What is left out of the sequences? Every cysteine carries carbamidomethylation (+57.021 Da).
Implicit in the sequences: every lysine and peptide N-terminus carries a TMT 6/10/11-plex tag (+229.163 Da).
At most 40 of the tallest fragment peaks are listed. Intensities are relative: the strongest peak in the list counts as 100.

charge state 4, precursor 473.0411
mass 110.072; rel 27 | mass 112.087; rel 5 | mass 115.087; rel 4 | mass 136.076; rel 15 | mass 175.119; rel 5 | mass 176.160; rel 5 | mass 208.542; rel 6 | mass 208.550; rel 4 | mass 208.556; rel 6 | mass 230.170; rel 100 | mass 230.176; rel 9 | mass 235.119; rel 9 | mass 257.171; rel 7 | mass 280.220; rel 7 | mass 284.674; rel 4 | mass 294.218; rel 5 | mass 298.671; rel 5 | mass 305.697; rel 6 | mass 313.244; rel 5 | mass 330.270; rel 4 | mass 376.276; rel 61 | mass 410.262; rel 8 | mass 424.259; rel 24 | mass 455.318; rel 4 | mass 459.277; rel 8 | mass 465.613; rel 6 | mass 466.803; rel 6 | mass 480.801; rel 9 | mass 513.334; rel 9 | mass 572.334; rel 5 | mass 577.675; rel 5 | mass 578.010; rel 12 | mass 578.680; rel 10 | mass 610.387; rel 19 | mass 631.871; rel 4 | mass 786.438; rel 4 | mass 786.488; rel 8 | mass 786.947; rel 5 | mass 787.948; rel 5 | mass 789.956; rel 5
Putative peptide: KMEIYRPHK
Posterior probability: 99%
PTMs: only the fixed ones
Theoretical neutral mass: 1888.1325 Da
Error: +1.5 ppm
Bond coverage: 6 of 8
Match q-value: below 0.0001
Neutral mass: 1888.135 Da
Peak labels: H immonium 110.07; R-NH3 immonium 112.09; Y immonium 136.08; whole tag 230.17; int(PH) 235.12; y2^2 257.17; b1^2 294.22; y3^2 305.70; y1 376.28; b3^2 424.26; b4^2 480.80; y2 513.33; y3 610.39; b6-NH3^2 631.87

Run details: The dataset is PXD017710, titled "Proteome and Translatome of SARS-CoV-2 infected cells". Species sampled: Homo sapiens. Experimental condition: run type: fraction series; material: cells; fraction: 7. Digestion protease: trypsin. MS instrument: Q Exactive HF | fragmentation: HCD.